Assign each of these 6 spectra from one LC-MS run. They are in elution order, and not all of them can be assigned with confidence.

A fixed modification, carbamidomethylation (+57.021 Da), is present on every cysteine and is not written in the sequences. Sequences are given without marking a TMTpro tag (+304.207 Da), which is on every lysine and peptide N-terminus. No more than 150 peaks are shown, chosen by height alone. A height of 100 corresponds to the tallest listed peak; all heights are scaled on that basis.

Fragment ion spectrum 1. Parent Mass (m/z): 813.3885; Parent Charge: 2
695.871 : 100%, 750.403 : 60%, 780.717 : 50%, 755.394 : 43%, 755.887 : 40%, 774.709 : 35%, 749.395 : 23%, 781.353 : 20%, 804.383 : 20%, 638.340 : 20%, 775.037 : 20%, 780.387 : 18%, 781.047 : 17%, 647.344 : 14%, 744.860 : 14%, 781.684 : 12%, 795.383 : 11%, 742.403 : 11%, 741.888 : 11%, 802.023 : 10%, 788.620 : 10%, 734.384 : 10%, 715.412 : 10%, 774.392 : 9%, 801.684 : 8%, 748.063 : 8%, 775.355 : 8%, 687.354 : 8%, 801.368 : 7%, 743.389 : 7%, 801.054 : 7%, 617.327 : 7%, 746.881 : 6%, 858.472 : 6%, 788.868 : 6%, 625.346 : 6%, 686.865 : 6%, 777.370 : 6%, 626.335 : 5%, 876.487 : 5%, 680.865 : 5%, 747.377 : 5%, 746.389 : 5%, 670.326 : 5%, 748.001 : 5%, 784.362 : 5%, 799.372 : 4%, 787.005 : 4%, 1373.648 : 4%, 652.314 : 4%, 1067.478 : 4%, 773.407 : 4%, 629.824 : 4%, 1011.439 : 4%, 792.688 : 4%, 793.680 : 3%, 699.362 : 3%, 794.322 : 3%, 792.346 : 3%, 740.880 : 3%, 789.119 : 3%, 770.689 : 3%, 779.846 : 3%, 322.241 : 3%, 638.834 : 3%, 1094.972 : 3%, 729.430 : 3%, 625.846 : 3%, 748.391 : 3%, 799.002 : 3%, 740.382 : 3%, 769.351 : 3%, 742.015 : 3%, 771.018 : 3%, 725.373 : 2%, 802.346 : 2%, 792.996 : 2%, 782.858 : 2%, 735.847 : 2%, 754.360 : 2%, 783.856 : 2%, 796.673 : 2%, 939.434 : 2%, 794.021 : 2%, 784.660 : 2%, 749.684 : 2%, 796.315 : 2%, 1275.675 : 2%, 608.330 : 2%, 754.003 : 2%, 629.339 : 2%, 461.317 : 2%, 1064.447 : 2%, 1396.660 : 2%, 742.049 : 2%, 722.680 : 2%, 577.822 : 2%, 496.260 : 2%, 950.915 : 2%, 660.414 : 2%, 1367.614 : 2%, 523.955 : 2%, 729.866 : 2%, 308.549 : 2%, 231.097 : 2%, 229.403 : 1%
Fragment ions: 496.26 -> y4, 670.33 -> y6, 799.37 -> y7, 461.32 -> b1, 660.41 -> b3, 1373.65 -> b9, 735.85 -> b10++, 652.31 -> y6-H2O, 781.35 -> y7-H2O, 1067.48 -> y10-H3PO4, 729.43 -> b4-H3PO4, 858.47 -> b5-H3PO4, 939.43 -> b5-NH3, 1275.68 -> b9-H3PO4, 638.34 -> b9-H3PO4++, 686.87 -> b10-H3PO4++, 804.38 -> p-H2O++
Leading candidate: RQAS(+79.97)ESSSRPH (80%)

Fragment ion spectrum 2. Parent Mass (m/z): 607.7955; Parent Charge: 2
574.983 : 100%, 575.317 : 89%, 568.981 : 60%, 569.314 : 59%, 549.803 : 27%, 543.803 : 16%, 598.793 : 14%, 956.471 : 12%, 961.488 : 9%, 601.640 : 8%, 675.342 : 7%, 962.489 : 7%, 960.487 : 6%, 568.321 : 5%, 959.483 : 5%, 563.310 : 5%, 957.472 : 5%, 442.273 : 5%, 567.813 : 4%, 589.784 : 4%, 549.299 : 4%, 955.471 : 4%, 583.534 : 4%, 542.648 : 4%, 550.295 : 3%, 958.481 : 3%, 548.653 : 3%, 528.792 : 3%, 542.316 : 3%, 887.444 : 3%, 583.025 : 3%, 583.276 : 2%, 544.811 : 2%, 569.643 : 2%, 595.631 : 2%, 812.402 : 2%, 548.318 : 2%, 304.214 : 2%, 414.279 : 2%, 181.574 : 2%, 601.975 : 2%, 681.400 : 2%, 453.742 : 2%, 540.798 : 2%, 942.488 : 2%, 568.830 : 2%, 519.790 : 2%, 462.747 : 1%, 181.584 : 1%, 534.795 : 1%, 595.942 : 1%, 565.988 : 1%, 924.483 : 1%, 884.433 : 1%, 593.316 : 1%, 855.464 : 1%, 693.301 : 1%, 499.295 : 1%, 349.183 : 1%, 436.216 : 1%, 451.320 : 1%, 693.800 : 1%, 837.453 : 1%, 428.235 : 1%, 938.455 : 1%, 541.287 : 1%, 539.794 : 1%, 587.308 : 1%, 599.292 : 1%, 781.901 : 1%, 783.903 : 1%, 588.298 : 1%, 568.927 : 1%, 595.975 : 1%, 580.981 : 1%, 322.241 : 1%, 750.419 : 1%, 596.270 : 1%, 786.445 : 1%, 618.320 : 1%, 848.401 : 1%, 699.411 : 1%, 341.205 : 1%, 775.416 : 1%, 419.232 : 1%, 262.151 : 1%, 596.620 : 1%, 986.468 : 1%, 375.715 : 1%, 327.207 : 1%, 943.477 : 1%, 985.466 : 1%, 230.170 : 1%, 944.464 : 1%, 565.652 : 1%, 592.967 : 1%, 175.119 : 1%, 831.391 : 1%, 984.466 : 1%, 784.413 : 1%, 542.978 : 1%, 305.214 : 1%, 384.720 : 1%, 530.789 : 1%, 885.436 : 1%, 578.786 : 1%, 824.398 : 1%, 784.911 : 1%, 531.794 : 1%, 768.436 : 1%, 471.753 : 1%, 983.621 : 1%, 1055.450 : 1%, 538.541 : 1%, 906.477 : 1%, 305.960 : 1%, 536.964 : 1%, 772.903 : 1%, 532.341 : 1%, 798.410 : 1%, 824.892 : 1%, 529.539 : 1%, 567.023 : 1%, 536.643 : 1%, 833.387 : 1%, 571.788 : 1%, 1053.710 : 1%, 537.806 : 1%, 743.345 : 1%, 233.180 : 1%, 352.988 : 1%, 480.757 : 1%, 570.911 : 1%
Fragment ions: 175.12 -> y1, 262.15 -> y2, 349.18 -> y3, 436.22 -> y4, 549.30 -> y5, 442.27 -> b1, 499.30 -> b2, 618.32 -> y6-H3PO4, 675.34 -> y7-H3PO4, 568.32 -> b3-H3PO4, 681.40 -> b4-H3PO4, 341.21 -> b4-H3PO4++, 768.44 -> b5-H3PO4, 848.40 -> b5-H2O, 384.72 -> b5-H3PO4++, 855.46 -> b6-H3PO4, 428.24 -> b6-H3PO4++, 942.49 -> b7-H3PO4, 471.75 -> b7-H3PO4++, 414.28 -> a1, 598.79 -> p-H2O++, 305.21 -> intact tag, 599.29 -> p-H2O++ iso1
Leading candidate: HGS(+79.97)LSSSR (90%)
Molecular formula: C40[13C]7H81N14[15N]2O19P | Calculated mass: 1213.5777 Da | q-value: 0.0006 | Species: Mus musculus

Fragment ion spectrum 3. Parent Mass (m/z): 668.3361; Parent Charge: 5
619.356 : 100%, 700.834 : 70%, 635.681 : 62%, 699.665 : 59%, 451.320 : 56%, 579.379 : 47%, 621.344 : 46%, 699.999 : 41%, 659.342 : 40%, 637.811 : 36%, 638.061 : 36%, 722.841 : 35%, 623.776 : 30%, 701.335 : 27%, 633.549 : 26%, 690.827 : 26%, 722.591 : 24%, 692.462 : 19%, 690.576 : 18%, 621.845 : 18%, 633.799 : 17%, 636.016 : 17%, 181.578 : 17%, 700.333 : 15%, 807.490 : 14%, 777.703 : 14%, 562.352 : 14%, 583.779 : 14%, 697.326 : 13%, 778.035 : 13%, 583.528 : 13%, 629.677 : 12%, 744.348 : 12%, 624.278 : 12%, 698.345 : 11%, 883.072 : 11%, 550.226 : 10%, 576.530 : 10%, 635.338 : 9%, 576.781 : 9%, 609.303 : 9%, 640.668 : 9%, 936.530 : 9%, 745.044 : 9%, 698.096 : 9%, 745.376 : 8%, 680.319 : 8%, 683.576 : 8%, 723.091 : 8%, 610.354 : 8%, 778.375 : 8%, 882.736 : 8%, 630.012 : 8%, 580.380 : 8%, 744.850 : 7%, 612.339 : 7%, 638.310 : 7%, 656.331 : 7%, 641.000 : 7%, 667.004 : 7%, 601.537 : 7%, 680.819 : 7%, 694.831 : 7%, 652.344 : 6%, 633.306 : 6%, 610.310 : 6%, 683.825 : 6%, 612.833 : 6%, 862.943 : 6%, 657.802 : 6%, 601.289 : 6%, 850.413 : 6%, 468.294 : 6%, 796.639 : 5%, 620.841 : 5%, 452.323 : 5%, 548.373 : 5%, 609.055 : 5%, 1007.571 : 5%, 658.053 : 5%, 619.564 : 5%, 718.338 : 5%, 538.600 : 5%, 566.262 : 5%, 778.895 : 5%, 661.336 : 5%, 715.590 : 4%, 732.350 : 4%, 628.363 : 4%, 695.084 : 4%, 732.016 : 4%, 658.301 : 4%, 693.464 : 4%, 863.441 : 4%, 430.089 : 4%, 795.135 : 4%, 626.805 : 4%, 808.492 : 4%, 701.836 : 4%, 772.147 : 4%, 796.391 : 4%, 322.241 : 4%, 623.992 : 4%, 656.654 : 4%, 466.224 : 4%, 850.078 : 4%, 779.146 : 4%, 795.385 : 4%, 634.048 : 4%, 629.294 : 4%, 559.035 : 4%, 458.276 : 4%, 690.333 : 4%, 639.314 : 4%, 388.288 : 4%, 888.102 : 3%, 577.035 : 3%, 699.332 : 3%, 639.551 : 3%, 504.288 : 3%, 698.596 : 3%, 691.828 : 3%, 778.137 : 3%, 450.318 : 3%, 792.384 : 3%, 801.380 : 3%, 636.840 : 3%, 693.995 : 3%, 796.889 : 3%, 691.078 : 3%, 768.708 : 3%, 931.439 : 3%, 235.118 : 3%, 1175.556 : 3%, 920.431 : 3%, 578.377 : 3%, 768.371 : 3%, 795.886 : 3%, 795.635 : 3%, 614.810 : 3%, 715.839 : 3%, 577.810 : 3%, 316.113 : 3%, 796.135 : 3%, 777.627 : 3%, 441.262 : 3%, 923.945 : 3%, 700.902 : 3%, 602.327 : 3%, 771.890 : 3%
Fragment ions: 451.32 -> y1, 579.38 -> y2, 692.46 -> y3, 807.49 -> y4, 936.53 -> y5, 1007.57 -> y6, 504.29 -> y6++, 621.34 -> y8++, 862.94 -> y12++, 700.83 -> b9++, 538.60 -> b11+++, 656.65 -> b14+++, 699.67 -> b15+++, 732.02 -> b16+++, 777.70 -> b17+++, 801.38 -> b18+++, 882.74 -> b20+++, 920.43 -> b21+++, 562.35 -> y2-NH3, 612.34 -> y8-H2O++, 612.83 -> y8-NH3++, 458.28 -> b5-H3PO4++, 316.11 -> internal AED, 550.23 -> internal PHAED, 452.32 -> y1 iso1, 580.38 -> y2 iso1, 621.85 -> y8++ iso1, 693.46 -> y3 iso1, 700.00 -> b15+++ iso1, 700.33 -> b15+++ iso2, 701.34 -> b9++ iso1, 701.84 -> b9++ iso2, 732.35 -> b16+++ iso1, 778.04 -> b17+++ iso1, 778.38 -> b17+++ iso2, 808.49 -> y4 iso1, 863.44 -> y12++ iso1, 883.07 -> b20+++ iso1
Leading candidate: RRTQS(+79.97)SGQDGRPQEEPHAEDLQK (60%) / RRT(+79.97)QSSGQDGRPQEEPHAEDLQK (25%) / RRTQSS(+79.97)GQDGRPQEEPHAEDLQK (15%)
Species: Mus musculus

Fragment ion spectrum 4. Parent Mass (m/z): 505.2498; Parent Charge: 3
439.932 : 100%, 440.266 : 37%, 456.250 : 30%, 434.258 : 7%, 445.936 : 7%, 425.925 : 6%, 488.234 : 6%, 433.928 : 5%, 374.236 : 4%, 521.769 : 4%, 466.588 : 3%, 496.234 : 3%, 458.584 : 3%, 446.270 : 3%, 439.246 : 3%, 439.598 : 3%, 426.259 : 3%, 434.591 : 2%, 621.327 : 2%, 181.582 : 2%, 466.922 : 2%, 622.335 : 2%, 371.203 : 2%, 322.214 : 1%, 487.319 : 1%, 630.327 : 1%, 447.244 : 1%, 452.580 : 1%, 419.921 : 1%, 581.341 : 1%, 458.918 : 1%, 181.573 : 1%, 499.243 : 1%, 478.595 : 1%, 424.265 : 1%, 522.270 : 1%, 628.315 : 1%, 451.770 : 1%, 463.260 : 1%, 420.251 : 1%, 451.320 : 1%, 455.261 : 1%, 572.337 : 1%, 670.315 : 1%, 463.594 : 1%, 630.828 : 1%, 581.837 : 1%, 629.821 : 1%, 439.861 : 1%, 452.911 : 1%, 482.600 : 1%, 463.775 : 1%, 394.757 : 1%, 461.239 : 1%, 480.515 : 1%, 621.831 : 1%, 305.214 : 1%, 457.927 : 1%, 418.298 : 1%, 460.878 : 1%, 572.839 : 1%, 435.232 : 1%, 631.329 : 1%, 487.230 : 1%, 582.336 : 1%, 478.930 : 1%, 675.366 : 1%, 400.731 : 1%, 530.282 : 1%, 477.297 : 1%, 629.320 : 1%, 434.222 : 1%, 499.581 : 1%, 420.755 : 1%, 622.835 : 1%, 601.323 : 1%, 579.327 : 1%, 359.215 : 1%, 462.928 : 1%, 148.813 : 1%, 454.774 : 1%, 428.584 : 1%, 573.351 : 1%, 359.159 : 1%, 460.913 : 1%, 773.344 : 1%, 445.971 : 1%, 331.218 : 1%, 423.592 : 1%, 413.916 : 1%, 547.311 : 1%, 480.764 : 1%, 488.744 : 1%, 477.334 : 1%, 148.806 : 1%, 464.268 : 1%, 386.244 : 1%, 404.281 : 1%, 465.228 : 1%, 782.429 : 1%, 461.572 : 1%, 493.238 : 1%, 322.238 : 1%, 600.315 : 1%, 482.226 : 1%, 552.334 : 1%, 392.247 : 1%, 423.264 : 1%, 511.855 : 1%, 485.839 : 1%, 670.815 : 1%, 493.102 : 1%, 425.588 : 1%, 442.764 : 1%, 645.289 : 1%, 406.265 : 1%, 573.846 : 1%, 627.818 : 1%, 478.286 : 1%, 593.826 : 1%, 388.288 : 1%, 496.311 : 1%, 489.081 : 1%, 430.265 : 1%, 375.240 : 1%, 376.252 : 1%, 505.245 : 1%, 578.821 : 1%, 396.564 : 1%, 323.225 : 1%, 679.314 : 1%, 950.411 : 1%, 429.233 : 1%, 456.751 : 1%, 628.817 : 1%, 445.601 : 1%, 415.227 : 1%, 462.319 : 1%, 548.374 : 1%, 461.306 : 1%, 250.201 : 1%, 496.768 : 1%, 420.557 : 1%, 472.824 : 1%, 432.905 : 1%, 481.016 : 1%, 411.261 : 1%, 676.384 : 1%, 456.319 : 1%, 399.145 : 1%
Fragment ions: 331.22 -> y2, 478.29 -> y3, 645.29 -> y4, 773.34 -> y5, 465.23 -> y6++, 521.77 -> y7++, 371.20 -> b3++, 435.23 -> b4++, 670.32 -> b7++, 547.31 -> y4-H3PO4, 675.37 -> y5-H3PO4, 487.32 -> b2-H3PO4, 322.21 -> b3-H3PO4++, 386.24 -> b4-H3PO4++, 621.33 -> b7-H3PO4++, 499.24 -> p-H2O+++, 305.21 -> intact tag, 499.58 -> p-H2O+++ iso1, 522.27 -> y7++ iso1, 621.83 -> b7-H3PO4++ iso1, 670.82 -> b7++ iso1
Leading candidate: S(+79.97)LRQS(+79.97)FRR (90%)
Molecular formula: C52[13C]7H103N19[15N]2O21P2 | Calculated mass: 1512.7288 Da | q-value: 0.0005

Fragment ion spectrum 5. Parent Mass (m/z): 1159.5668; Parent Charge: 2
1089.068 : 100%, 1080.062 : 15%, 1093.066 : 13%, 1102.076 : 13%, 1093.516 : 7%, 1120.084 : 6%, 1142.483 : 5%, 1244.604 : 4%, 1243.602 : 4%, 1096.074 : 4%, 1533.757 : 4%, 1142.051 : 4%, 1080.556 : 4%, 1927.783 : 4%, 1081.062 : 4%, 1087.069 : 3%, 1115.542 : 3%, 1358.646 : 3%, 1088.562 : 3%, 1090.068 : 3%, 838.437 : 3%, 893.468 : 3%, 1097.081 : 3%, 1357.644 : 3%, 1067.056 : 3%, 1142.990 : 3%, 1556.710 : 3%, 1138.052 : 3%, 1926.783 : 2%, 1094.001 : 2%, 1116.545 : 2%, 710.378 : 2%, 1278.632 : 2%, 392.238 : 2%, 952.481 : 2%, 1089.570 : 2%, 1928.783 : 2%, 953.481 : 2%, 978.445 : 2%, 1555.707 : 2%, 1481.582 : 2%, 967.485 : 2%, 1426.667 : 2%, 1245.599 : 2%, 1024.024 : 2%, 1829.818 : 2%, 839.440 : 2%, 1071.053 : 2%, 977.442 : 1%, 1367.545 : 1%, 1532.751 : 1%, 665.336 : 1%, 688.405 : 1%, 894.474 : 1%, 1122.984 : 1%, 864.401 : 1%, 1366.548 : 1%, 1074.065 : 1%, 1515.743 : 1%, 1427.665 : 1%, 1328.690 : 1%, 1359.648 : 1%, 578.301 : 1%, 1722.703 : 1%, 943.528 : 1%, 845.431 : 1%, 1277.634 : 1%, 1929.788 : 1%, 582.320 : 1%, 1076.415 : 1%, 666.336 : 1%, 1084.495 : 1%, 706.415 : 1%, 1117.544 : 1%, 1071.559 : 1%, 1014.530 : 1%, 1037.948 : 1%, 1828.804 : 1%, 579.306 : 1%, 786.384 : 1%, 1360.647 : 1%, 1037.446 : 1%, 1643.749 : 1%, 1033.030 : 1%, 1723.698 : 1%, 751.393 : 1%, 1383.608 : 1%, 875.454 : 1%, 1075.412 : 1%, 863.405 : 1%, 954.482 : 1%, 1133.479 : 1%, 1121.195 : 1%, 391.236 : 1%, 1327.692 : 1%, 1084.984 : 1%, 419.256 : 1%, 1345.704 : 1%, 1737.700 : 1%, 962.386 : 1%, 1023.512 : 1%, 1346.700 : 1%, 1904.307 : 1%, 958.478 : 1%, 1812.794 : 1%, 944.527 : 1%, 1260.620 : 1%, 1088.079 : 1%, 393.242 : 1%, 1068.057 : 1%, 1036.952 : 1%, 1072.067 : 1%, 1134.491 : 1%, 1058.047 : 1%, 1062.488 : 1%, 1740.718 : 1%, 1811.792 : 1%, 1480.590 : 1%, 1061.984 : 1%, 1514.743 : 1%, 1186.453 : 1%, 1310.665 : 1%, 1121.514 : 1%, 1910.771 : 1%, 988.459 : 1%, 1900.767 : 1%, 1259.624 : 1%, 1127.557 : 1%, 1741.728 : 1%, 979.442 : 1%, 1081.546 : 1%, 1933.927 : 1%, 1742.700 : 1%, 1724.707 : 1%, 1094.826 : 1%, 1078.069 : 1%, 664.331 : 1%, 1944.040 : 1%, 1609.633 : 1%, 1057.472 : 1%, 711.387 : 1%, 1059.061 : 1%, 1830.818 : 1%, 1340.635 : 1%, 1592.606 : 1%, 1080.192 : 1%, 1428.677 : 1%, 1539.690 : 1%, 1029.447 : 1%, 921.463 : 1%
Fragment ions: 751.39 -> y7, 893.47 -> y9, 1277.63 -> y13, 1532.75 -> y16, 786.38 -> b4, 875.45 -> y9-H2O, 1259.62 -> y13-H2O, 1260.62 -> y13-NH3, 1514.74 -> y16-H2O, 1515.74 -> y16-NH3, 688.41 -> b4-H3PO4, 943.53 -> b7-H3PO4, 1023.51 -> b7-H2O, 1121.51 -> b8-NH3, 1278.63 -> b10-H2O, 1327.69 -> b11-H3PO4, 894.47 -> y9 iso1, 944.53 -> b7-H3PO4 iso1, 1328.69 -> b11-H3PO4 iso1
Leading candidate: GTS(+79.97)RPGTPSAEAASTSSTLR (30%) / GTSRPGT(+79.97)PSAEAASTSSTLR (15%) / GT(+79.97)SRPGTPSAEAASTSSTLR (10%)

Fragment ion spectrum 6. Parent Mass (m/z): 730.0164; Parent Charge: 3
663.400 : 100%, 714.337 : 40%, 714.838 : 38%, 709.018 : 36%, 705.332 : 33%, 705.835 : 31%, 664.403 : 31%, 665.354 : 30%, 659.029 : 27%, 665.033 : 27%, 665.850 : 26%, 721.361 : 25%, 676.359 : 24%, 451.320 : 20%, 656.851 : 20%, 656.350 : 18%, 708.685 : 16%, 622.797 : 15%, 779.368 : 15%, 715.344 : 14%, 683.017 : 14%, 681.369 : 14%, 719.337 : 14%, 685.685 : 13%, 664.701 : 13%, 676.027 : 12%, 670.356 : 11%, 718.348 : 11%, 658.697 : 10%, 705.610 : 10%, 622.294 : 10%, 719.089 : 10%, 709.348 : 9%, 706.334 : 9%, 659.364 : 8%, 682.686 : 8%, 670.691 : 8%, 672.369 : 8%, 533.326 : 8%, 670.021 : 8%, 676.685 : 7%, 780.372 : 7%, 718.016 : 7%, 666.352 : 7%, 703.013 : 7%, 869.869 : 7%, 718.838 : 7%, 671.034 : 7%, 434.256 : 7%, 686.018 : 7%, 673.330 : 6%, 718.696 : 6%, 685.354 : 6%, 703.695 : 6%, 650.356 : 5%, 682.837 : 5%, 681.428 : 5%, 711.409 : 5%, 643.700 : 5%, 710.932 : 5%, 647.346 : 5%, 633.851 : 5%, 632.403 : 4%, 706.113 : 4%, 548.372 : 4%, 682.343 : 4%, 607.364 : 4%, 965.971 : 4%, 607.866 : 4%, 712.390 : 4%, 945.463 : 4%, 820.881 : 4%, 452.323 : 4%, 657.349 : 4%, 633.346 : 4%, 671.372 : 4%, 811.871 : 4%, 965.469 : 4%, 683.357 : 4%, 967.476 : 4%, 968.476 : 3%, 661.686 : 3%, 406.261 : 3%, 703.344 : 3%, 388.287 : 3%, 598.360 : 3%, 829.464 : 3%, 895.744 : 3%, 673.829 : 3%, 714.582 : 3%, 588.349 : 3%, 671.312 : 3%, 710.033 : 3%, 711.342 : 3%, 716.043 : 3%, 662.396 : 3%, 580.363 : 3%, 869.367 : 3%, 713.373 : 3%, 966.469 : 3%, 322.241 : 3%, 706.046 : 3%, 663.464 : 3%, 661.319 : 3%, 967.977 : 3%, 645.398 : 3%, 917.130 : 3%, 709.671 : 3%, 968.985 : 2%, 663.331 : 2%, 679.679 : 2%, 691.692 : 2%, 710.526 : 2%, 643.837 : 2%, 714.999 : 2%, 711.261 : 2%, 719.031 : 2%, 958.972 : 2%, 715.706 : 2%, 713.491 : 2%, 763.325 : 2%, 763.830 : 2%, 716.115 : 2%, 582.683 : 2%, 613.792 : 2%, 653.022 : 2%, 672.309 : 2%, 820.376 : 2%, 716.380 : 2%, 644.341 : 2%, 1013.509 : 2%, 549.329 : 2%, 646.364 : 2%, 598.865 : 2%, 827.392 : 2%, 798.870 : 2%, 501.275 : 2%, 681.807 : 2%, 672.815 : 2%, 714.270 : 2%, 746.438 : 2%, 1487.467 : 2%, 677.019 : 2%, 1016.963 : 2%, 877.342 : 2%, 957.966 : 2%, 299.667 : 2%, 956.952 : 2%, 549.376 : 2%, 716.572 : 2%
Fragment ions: 451.32 -> y1, 663.40 -> y3, 945.46 -> y5, 656.35 -> y8++, 877.34 -> b5, 622.29 -> b8++, 763.33 -> b10++, 869.37 -> b12++, 746.44 -> y4-H3PO4, 827.39 -> y4-NH3, 607.36 -> y8-H3PO4++, 647.35 -> y8-H2O++, 779.37 -> b5-H3PO4, 714.34 -> b10-H3PO4++, 820.38 -> b12-H3PO4++, 708.69 -> p-CH4SO+++, 452.32 -> y1 iso1, 607.87 -> y8-H3PO4++ iso1, 622.80 -> b8++ iso1, 656.85 -> y8++ iso1, 657.35 -> y8++ iso2, 664.40 -> y3 iso1, 709.02 -> p-CH4SO+++ iso1, 709.35 -> p-CH4SO+++ iso2, 714.84 -> b10-H3PO4++ iso1, 715.34 -> b10-H3PO4++ iso2, 763.83 -> b10++ iso1, 780.37 -> b5-H3PO4 iso1
Leading candidate: SGM(+15.99)NS(+79.97)PLRTT(+79.97)PDK (80%)

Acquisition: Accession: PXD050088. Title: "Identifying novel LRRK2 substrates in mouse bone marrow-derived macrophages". In terms of species, the sample is from Mus musculus. The study asks how the Parkinson's disease-linked LRRK2 G2019S variant, and a kinase-dead D1994A mutant, change LRRK2 substrate phosphorylation in mouse bone marrow-derived macrophages after lysosomal damage. Wild-type and mutant macrophages, untreated or treated with LLOMe, were compared by TMTpro 16-plex proteomics and phosphoproteomics with four replicates per condition. The sample: material: bone marrow-derived macrophages. The protein sample was treated with trypsin for digestion. Instrument: Orbitrap Eclipse (fragmentation by CID).